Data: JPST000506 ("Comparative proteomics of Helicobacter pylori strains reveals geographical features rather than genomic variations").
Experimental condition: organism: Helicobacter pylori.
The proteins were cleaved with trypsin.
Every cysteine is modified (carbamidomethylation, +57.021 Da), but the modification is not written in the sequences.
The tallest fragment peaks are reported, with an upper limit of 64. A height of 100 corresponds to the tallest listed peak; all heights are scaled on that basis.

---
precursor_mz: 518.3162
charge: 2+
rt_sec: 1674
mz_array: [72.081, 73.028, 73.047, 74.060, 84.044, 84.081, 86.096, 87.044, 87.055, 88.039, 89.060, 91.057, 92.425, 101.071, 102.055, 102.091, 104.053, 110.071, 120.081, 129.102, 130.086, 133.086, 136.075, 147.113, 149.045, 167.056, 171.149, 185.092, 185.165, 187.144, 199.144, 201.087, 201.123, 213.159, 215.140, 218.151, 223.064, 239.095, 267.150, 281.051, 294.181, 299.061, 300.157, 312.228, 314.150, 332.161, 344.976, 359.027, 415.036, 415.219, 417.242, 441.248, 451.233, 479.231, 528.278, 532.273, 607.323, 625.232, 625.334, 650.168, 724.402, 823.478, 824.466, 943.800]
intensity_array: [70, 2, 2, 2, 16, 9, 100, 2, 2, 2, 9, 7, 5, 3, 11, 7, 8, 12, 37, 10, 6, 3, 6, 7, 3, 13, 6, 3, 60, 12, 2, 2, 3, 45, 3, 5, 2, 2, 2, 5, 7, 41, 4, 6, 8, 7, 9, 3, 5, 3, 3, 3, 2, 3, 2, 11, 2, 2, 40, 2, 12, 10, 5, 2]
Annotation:
147.113 → y1
294.181 → y2
441.248 → y3
528.278 → y4
625.334 → y5
724.402 → y6
823.478 → y7
213.159 → b2
312.228 → b3
129.102 → y1-H2O
130.086 → y1-NH3
607.323 → y5-H2O
185.165 → a2
171.149 → int(VV-CO)
185.092 → int(PS)
199.144 → int(VV)
314.150 → int(PSF-H2O)
332.161 → int(PSF)
479.231 → int(PSFF)
72.081 → immonium V
84.081 → immonium K-NH3
86.096 → immonium L/I
120.081 → immonium F
Leading candidate: VLVVPSFFK
How sure: firm, 99%
PTMs: none
Elemental formula: C53H82N10O11
Calculated mass: 1034.6165 Da
Intensity explained: 65%
Backbone bonds with an ion: 7 of 8
Taxon: Helicobacter pylori